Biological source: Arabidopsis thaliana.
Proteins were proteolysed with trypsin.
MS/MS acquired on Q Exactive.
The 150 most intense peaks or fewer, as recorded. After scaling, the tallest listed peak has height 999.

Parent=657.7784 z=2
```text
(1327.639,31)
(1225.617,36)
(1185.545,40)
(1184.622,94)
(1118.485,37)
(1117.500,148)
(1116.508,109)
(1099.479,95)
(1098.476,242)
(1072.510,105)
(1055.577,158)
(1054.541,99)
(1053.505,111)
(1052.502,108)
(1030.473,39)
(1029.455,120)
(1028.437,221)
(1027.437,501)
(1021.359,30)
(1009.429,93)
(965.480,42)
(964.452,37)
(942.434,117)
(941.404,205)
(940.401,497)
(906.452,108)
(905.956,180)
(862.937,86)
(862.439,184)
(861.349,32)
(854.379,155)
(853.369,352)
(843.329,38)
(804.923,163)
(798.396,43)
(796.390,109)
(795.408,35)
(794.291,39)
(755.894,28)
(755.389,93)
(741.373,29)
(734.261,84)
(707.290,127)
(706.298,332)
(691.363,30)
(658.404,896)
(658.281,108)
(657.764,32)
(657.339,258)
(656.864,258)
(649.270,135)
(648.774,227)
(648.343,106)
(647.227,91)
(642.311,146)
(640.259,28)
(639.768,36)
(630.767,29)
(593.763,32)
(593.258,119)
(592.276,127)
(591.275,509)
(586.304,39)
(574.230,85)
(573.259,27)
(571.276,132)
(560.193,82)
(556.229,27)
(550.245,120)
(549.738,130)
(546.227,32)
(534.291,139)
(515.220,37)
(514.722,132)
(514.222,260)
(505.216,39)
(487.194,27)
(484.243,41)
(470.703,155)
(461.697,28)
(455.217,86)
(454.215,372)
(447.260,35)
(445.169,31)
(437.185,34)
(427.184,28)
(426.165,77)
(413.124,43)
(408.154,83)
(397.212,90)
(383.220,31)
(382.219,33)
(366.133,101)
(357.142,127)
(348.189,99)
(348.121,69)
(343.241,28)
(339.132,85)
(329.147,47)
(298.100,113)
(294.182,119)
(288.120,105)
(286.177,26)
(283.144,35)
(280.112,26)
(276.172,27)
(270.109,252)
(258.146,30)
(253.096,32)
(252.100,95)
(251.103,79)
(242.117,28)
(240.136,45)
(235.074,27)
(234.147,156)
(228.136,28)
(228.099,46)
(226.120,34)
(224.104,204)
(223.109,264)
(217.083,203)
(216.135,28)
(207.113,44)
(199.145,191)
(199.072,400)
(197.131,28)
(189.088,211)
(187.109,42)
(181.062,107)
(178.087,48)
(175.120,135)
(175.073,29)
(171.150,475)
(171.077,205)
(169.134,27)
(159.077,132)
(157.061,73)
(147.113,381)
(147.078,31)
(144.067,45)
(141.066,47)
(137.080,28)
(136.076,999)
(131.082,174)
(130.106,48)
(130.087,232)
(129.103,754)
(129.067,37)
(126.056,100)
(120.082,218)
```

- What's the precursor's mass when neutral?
  1313.542 Da, calculated as (m/z − 1.00728) × 2.

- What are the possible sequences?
  ESASSFDHC[+57.0215]FK
Estimated probability: 0.99

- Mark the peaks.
    120.082 F immonium
  129.103 y1-H2O
  130.087 y1-NH3
  130.106 y1-H2O 13C
  131.082 int SA-CO
  141.066 int SA-H2O
  147.078 int SS-CO
  147.113 y1
  157.061 int SS-H2O
  159.077 int SA
  175.073 int SS
  189.088 a2
  199.072 b2-H2O
  217.083 b2
  253.096 int DH
  270.109 b3-H2O
  276.172 y2-H2O
  288.120 b3
  294.182 y2
  298.100 int HC[+57.0215]
  357.142 b4-H2O
  413.124 int DHC[+57.0215]
  427.184 y6++
  437.185 y3-NH3
  445.169 int HC[+57.0215]F
  454.215 y3
  455.217 y3 13C
  461.697 y7-H2O++
  470.703 y7++
  487.194 int SFDH
  505.216 y8-H2O++
  514.222 y8++
  514.722 y8++ 13C
  515.220 y8++ 13C2
  549.738 y9++
  550.245 y9++ 13C
  560.193 int FDHC[+57.0215]
  573.259 y4-H2O
  591.275 y4
  592.276 y4 13C
  593.258 y10++
  593.763 y10++ 13C
  648.774 precursor-H2O++
  649.270 precursor-H2O++ 13C
  706.298 y5
  843.329 b8-H2O
  853.369 y6
  854.379 y6 13C
  861.349 b8
  940.401 y7
  941.404 y7 13C
  1009.429 y8-H2O
  1021.359 b9
  1027.437 y8
  1028.437 y8 13C
  1098.476 y9
  1099.479 y9 13C